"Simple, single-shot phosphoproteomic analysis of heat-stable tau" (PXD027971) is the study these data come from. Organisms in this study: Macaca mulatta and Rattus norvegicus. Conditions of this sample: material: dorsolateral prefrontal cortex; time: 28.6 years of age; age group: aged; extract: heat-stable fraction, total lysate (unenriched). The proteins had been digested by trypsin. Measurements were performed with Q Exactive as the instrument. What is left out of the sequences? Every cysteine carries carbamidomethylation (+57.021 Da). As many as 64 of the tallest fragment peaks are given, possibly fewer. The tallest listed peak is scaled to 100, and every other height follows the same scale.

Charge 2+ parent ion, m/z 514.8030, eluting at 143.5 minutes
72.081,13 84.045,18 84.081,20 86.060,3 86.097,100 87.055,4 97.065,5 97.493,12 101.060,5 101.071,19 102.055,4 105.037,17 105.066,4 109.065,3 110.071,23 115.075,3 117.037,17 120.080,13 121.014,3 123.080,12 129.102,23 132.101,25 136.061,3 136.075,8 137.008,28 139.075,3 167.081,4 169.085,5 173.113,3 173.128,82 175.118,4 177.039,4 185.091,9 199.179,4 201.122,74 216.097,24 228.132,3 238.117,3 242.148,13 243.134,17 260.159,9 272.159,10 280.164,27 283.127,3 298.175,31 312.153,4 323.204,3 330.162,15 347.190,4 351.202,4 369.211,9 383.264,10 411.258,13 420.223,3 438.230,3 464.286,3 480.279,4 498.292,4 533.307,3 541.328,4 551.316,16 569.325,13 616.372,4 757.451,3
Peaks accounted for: [(132.101, "y1"), (260.159, "y2"), (347.190, "y3"), (201.122, "b2"), (272.159, "b3"), (369.211, "b4"), (569.325, "b6"), (242.148, "y2-H2O"), (243.134, "y2-NH3"), (330.162, "y3-NH3"), (351.202, "b4-H2O"), (438.230, "b5-H2O"), (551.316, "b6-H2O"), (173.128, "a2"), (541.328, "a6"), (167.081, "PS-H2O internal"), (185.091, "PS internal"), (216.097, "SQ internal"), (280.164, "PSI-H2O internal"), (298.175, "PSI internal"), (411.258, "PSII internal"), (498.292, "PSIIS internal"), (84.045, "imm. Q-NH3"), (86.097, "imm. L/I"), (101.071, "imm. Q")]
Best candidate: SLAPSIISQL
Confidence: 99%
Modified residues: none; Elemental formula: C46H81N11O15; Theoretical neutral mass: 1027.5914 Da; Precursor mass error: +0.1 ppm; Share of listed intensity explained: 65%; Species: Macaca mulatta; Measured neutral mass: 1027.591 Da; Order not fixed by the main ion series: S1-L2, S5-I6